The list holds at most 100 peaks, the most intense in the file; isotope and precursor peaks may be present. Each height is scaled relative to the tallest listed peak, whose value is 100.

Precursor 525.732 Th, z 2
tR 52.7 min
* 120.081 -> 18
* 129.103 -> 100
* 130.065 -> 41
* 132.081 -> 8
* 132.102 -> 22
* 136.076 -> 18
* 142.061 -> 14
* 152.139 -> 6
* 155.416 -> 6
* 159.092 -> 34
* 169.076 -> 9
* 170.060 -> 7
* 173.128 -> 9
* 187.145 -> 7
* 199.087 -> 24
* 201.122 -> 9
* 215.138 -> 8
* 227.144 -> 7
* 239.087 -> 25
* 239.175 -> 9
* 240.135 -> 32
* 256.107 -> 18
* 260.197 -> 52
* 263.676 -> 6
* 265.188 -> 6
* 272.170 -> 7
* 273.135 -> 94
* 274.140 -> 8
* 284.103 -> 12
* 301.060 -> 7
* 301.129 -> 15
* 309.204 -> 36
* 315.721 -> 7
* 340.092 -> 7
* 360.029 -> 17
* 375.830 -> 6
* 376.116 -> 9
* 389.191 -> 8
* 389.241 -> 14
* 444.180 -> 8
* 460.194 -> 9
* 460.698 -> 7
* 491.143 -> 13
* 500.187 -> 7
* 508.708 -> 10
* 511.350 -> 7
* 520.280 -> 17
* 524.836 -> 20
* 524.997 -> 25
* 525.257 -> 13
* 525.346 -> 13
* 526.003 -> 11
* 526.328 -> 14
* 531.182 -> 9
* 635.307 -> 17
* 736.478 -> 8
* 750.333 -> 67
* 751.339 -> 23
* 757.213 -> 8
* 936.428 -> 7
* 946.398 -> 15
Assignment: NWDDMEKI (99%)
Molecular formula: C45H67N11O16S
Calculated mass: 1049.4488 Da
Matched intensity: 39%
Cleavages seen: 6 of 7
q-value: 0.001
Measured neutral mass: 1049.449 Da
Stretches of unproven order: N1-W2
Peak labels: 132.102: y1+ | 260.197: y2+ | 389.241: y3+ | 520.280: y4+ | 635.307: y5+ | 750.333: y6+ | 301.129: b2+ | 531.182: b4+ | 460.194: y7-NH3++ | 284.103: b2-NH3+ | 273.135: a2+ | 376.116: internal-DME | 491.143: internal-DDME | 159.092: imm(W) | 274.140: a2+ M+1 | 460.698: y7-NH3++ M+1 | 751.339: y6+ M+1

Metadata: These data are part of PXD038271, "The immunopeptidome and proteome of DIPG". The biological material was derived from Homo sapiens. Conditions of this sample: strain: SU-DIPG27; material: cultured cells; health: diffuse intrinsic pontine glioma; medium: tumor stem medium; extract: HLA-A2 peptide pull-down (BB7.2); method: Q Exactive Plus, nanoLC-MS/MS DDA. The peptides were not produced by a protease digestion step. Fragmentation: HCD.